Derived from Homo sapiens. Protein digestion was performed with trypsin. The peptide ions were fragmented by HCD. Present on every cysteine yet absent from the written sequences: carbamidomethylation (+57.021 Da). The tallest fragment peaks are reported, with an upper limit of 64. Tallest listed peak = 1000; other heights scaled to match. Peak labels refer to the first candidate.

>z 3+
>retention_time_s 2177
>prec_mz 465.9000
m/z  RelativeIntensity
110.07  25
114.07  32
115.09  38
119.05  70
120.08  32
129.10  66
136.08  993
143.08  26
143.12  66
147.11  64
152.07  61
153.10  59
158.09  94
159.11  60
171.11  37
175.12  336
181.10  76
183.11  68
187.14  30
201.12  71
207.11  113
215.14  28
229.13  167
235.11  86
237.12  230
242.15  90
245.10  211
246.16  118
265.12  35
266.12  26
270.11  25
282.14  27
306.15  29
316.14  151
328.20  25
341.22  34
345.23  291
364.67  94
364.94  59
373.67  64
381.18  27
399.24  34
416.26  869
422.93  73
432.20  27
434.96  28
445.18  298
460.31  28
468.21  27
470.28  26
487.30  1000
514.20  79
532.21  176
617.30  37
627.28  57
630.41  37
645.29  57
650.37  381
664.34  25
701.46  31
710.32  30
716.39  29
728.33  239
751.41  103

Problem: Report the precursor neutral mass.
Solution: Mass (neutral) 1394.678 Da, computed as (m/z − 1.00728) × 3.

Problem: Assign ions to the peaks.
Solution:
* 175.12 = y1
* 246.16 = y2
* 345.23 = y3
* 416.26 = y4
* 487.30 = y5
* 650.37 = y6
* 751.41 = y7
* 245.10 = b2
* 316.14 = b3
* 445.18 = b4
* 532.21 = b5
* 645.29 = b6
* 158.09 = y1-NH3
* 229.13 = y2-NH3
* 328.20 = y3-NH3
* 399.24 = y4-NH3
* 470.28 = y5-NH3
* 181.10 = b2-CH4SO
* 381.18 = b4-CH4SO
* 468.21 = b5-CH4SO
* 514.20 = b5-H2O
* 627.28 = b6-H2O
* 728.33 = b7-H2O
* 617.30 = a6
* 115.09 = internal AA-CO
* 143.08 = internal AA
* 143.12 = internal AV-CO
* 171.11 = internal AV
* 183.11 = internal SI-H2O
* 187.14 = internal IT-CO
* 201.12 = internal SI
* 207.11 = internal YA-CO
* 215.14 = internal IT
* 235.11 = internal YA
* 237.12 = internal TY-CO
* 242.15 = internal AAV
* 265.12 = internal TY
* 306.15 = internal YAA
* 136.08 = Imm-Y

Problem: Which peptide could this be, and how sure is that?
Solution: PM(+15.99)AESITYAAVAR (fairly high)

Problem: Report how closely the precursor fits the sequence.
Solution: Calculated m/z: 465.9027; error: -5.9 ppm.